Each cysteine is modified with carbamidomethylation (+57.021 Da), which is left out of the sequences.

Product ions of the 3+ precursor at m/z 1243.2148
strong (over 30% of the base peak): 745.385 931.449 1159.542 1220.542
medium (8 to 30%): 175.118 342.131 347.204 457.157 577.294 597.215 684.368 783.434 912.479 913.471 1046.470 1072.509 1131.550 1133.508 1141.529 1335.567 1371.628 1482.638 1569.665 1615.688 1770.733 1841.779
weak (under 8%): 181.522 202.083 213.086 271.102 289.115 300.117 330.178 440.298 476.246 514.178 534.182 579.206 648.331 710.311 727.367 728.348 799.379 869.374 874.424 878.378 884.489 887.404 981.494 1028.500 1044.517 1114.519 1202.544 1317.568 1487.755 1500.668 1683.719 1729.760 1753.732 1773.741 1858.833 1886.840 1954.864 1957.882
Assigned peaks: 175.118 is y1 | 347.204 is y3 | 476.246 is y4 | 577.294 is y5 | 648.331 is y6 | 745.385 is y7 | 874.424 is y8 | 931.449 is y9 | 1046.470 is y10 | 1133.508 is y11 | 1220.542 is y12 | 1335.567 is y13 | 1482.638 is y14 | 1569.665 is y15 | 1683.719 is y16 | 1770.733 is y17 | 1841.779 is y18 | 1954.864 is y19 | 440.298 is b4 | 684.368 is b6 | 783.434 is b7 | 912.479 is b8 | 1072.509 is b9 | 1159.542 is b10 | 1371.628 is b12 | 1500.668 is b13 | 1615.688 is b14 | 1886.840 is b17 | 1957.882 is b18 | 330.178 is y3-NH3 | 727.367 is y7-H2O | 1141.529 is b10-H2O | 878.378 is b16-H2O^2 | 884.489 is a8 | 1044.517 is a9 | 1131.550 is a10 | 202.083 is internal-SN | 213.086 is internal-PD | 271.102 is internal-SNS-H2O | 289.115 is internal-SNS | 300.117 is internal-SPD | 342.131 is internal-PDE | 457.157 is internal-PDED | 514.178 is internal-PDEDG
Likeliest peptide: LGLREDVECSPDEDGTLASNSFDSSDGEPATETAR
Estimated probability: 99%
Other possibilities: none close
Mods: only the fixed ones | Elemental formula: C150H235N43O66S | Calculated mass: 3726.6075 Da | Precursor error: +4.0 ppm | Explained intensity: 87% | Bond coverage: 27 of 34 | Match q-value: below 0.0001 | From protein: Carrier superfamily protein (TGME49_208560, S8FC35) | Residues: 198-232 | Precursor neutral mass: 3726.623 Da | Residues the ladder does not order: L1-R4, E5-D6, P11-D12, G15-T16, T33-A34

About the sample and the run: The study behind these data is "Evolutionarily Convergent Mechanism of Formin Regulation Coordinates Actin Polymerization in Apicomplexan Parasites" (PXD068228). Taxon: Toxoplasma gondii ME49. Experimental condition: strain: ME49; extract: in-gel tryptic digest. Digestion was done with trypsin. Run on Orbitrap Eclipse.